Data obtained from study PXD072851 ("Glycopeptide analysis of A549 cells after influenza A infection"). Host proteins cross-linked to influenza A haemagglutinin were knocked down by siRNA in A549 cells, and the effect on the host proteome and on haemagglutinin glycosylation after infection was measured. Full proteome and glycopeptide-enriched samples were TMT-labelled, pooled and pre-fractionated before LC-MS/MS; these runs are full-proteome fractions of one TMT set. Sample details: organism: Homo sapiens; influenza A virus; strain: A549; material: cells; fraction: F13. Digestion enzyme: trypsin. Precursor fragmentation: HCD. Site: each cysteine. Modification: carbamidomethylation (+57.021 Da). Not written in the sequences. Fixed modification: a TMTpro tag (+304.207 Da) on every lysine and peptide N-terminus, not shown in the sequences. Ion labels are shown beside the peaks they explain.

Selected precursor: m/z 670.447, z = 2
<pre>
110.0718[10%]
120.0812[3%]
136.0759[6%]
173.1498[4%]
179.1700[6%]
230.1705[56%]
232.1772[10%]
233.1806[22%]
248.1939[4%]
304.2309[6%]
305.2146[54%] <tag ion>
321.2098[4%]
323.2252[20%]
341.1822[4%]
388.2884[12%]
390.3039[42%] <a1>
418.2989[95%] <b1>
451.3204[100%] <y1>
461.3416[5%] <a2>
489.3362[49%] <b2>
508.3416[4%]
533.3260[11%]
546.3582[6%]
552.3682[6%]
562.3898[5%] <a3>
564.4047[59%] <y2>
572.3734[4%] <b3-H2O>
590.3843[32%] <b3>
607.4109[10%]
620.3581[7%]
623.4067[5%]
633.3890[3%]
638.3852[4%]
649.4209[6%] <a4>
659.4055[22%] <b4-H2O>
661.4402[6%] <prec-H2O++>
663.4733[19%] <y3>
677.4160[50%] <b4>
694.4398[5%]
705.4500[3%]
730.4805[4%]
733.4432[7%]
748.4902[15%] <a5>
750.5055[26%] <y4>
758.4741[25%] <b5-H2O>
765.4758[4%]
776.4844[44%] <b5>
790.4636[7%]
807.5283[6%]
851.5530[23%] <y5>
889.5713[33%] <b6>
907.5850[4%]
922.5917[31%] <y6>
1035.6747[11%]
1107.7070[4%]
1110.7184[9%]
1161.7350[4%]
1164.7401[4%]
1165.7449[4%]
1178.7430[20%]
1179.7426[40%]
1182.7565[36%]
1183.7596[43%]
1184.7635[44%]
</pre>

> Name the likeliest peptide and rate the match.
{"LATSVLK": "confident, 99%"}

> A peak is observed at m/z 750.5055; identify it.
That's y4 at m/z 750.5055, in other words the last 4 residues (SVLK), charge 1+.

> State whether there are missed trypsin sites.
There are none.

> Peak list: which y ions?
y1, y2, y3, y4, y5 and y6.

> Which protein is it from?
RNA polymerase-associated protein CTR9 homolog (CTR9, Q6PD62, Homo sapiens), residues 764 to 770.